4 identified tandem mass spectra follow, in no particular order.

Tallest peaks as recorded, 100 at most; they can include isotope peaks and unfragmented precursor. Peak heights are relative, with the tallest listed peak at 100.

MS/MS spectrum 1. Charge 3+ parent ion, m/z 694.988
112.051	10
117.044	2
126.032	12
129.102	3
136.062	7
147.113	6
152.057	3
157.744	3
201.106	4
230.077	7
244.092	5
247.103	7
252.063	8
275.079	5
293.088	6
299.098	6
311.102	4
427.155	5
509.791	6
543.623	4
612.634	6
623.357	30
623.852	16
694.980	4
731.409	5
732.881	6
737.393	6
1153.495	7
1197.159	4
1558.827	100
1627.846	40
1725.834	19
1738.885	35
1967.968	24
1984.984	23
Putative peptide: GGDQS[Phospho]PTDARPSLVGMLSSK
Est. probability: 85%
Runners-up: none
Elemental formula: C82H140N25O34PS
Intensity explained: 50%
Backbone bonds with an ion: 6 of 19
Assignments: y1-H2O (129.102); y1 (147.113); b3 (230.077); internal-DQ (244.092); b5-H3PO4 (427.155); y10(2+) (509.791); y12(2+) (623.357); y15 (1558.827); y16-H3PO4 (1627.846); y16 (1725.834)

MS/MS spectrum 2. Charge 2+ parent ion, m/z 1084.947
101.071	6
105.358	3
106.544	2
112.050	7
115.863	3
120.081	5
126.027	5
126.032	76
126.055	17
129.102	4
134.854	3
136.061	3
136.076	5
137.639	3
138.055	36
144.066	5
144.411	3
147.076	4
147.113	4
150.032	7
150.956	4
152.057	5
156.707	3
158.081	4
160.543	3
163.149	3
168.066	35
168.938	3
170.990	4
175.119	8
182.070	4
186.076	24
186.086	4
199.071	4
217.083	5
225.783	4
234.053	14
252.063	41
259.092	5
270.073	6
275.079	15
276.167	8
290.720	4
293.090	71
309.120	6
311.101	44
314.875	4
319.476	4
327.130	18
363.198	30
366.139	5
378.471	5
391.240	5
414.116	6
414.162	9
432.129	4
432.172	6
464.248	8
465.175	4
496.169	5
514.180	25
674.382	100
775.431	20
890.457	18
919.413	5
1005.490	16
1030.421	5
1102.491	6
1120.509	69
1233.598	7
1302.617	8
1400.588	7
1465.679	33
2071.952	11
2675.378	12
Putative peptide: ESQSSSYS[Phospho]IDDDTPLTSTR
Est. probability: 99%
Runners-up: none
Elemental formula: C84H134N23O42P
Intensity explained: 40%
Backbone bonds with an ion: 13 of 18
Assignments: imm(Q) (101.071); imm(Y) (136.076); y1 (175.119); b2-H2O (199.071); b2 (217.083); y2 (276.167); b3-H2O (327.130); y3 (363.198); b4-H2O (414.162); b4 (432.172); y4 (464.248); y6 (674.382); y7 (775.431); y8 (890.457); y9 (1005.490); y10-H2O (1102.491); y10 (1120.509); y11 (1233.598); y12-H3PO4 (1302.617); y12 (1400.588); y13-H3PO4 (1465.679)

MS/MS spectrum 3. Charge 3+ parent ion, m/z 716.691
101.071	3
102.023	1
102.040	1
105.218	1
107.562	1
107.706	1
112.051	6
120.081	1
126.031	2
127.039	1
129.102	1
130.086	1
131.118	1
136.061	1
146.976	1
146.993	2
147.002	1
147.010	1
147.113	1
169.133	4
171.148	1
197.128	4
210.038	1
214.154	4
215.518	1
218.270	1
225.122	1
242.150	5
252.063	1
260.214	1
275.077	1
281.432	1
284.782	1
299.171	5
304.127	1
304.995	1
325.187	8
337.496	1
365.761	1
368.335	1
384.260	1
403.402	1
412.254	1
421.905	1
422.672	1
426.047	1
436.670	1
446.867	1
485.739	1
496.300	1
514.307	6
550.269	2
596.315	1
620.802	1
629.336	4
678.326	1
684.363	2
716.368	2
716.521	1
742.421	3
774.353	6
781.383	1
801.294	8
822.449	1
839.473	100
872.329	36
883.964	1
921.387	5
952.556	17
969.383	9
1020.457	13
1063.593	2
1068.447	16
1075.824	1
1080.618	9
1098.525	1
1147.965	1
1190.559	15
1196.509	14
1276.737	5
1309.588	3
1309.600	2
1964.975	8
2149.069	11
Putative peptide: ARS[Phospho]YAGDAPVQLPLDNRPK
Est. probability: 90%
Runners-up: ARSY[Phospho]AGDAPVQLPLDNRPK 10%
Elemental formula: C90H147N28O31P
Intensity explained: 70%
Backbone bonds with an ion: 10 of 18
Assignments, assuming the first: imm(Q) (101.071); y1-H2O (129.102); y1-NH3 (130.086); y1 (147.113); internal-PV-CO (169.133); internal-PV (197.128); internal-QL-CO (214.154); internal-QL (242.150); internal-PVQ (325.187); b8(2+) (436.670); b10-H3PO4(2+) (485.739); y4-H2O (496.300); y4 (514.307); internal-PLDNR (596.315); y5 (629.336); y6 (742.421); b8-H3PO4 (774.353); b7 (801.294); y7-NH3 (822.449); y7 (839.473); b8 (872.329); y8 (952.556); b9 (969.383); y9-NH3 (1063.593); b10 (1068.447); y9 (1080.618); b11-H3PO4 (1098.525); b11 (1196.509); y11 (1276.737); b12 (1309.588)

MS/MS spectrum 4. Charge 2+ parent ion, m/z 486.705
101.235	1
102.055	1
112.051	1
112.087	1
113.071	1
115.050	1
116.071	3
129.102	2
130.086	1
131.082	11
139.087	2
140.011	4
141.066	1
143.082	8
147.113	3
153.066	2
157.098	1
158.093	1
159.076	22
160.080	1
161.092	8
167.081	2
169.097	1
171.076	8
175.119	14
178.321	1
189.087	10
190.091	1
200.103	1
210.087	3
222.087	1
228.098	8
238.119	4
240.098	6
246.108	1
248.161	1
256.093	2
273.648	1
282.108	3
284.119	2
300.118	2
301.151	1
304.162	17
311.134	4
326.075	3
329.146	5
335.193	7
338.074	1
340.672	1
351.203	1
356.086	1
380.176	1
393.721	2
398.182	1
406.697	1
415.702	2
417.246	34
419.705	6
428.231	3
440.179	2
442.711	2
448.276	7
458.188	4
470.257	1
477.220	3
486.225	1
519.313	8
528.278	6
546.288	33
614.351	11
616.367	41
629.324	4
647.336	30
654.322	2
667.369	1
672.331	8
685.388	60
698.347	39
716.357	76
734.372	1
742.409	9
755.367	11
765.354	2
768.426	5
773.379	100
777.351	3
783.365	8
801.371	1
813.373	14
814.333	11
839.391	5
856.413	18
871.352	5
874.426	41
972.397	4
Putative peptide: TGS[Phospho]TEIER
Est. probability: 99%
Runners-up: none
Elemental formula: C35H62N11O19P
Intensity explained: 48%
Backbone bonds with an ion: 7 of 7
Assignments: imm(E) (102.055); imm(R-NH3) (112.087); a2 (131.082); b2-H2O (141.066); y1-NH3 (158.093); b2 (159.076); b2 isotope (160.080); y1 (175.119); b3-H3PO4 (228.098); y4(2+) (273.648); y2 (304.162); b3 (326.075); b4-H3PO4 (329.146); y3 (417.246); b5-H3PO4 (458.188); y4-H2O (528.278); y4 (546.288); y5-H2O (629.324); y5 (647.336); y6-H3PO4 (716.357); y7-H3PO4 (773.379); y6 (814.333); y7 (871.352); prec (972.397)

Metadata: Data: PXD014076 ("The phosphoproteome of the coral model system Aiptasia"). Derived from Exaiptasia diaphana. The digestion used trypsin. The software merged each recognised isotope cluster into one peak at charge 1.